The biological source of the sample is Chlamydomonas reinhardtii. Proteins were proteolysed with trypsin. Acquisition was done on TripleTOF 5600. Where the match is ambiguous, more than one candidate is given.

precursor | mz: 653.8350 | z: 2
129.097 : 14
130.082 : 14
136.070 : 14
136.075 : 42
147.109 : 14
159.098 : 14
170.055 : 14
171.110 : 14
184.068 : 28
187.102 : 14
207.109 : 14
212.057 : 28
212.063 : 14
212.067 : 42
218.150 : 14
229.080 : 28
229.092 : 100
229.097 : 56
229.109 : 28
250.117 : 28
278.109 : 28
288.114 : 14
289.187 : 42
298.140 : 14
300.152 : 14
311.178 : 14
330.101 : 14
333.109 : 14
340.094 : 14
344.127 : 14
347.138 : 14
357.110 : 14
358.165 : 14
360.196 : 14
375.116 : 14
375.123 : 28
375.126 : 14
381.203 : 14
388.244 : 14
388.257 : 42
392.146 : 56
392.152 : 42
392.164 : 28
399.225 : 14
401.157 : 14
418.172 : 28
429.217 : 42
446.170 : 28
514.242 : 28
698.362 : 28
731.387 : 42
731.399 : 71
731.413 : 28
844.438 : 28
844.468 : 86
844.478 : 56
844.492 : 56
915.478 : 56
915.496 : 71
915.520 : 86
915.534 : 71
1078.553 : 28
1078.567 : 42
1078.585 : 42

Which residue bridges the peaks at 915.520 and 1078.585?
The separation is 163.065, consistent with tyrosine (Y) at residue mass 163.063.

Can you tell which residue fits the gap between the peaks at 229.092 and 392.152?
Gap: 163.060 | Match: tyrosine (Y) | Residue mass: 163.063

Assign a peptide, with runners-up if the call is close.
NNYALDEVVAAK
Confidence: 99%

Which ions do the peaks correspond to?
229.09: b(2), 915.52: y(9), 731.40: y(7), 844.48: y(8), 136.08: imm. Y, 212.07: b(2)-NH3, 289.19: y(3), 388.26: y(4), 392.15: b(3), 1078.59: y(10), 446.17: b(4)-NH3, 218.15: y(2), 375.13: b(3)-NH3, 399.23: internal-EVVA

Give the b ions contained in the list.
b2 and b3.

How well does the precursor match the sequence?
The mass error is -0.8 ppm, as the calculated m/z is 653.8355.

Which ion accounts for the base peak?
m/z 229.092, ion b(2), the first 2 residues (NN), charge 1+.

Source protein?
Photosystem I reaction center subunit IV, chloroplastic (PSAE, P12352), residues 86 to 97.